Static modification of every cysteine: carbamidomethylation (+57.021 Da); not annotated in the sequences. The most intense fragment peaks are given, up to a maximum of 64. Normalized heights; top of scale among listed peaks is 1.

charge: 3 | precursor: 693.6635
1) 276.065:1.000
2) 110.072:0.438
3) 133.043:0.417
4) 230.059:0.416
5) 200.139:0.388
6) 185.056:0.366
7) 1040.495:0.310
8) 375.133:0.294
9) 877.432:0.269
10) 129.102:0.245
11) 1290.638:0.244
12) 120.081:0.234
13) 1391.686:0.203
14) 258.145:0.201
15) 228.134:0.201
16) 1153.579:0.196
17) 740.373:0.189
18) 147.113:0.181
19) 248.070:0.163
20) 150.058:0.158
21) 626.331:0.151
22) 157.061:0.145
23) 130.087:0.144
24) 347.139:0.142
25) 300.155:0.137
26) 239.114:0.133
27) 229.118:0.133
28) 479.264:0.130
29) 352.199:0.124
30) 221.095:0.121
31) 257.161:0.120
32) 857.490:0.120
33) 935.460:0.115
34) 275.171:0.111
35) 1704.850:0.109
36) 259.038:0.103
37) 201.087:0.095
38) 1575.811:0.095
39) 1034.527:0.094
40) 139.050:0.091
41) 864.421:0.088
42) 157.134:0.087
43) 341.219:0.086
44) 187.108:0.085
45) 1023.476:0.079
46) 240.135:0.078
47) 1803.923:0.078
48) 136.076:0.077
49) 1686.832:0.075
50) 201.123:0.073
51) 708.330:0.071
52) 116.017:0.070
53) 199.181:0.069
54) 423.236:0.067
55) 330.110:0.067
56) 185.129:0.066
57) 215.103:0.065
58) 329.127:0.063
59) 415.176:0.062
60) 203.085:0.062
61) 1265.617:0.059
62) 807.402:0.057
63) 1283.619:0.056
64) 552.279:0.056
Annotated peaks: imm(H) 110.072 | imm(F) 120.081 | y1-H2O 129.102 | y1-NH3 130.087 | a1 133.043 | imm(Y) 136.076 | y1 147.113 | int AI-CO 157.134 | int AI 185.129 | int DV-CO 187.108 | int EA 201.087 | int VE-CO 201.123 | int DV 215.103 | int VE 229.118 | int TH 239.114 | y4++ 240.135 | a2 248.070 | y2-H2O 257.161 | y2-NH3 258.145 | y2 275.171 | b2 276.065 | int VEA 300.155 | a3 347.139 | int ITH 352.199 | b3 375.133 | int AITH 423.236 | y4 479.264 | y5 626.331 | y6 740.373 | y7 877.432 | y8-NH3 1023.476 | y8 1040.495 | y9 1153.579 | y10 1290.638 | y11 1391.686 | y13 1575.811 | y14-H2O 1686.832 | y14 1704.850 | y15 1803.923
Candidate peptides:
* CDVEAITHLYHNFGFQK	0.99
Calculated monoisotopic mass: 2077.9680 Da
Error: +0.3 ppm
Explained intensity: 69%
Backbone bonds with an ion: 13 of 16
Order not shown by the fragments: C1-D2, A5-I6, G14-F15

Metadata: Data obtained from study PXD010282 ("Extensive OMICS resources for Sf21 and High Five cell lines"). The study covers Spodoptera frugiperda and Trichoplusia ni. Digestion of the proteins employed trypsin. The software merged each recognised isotope cluster into one peak at charge 1.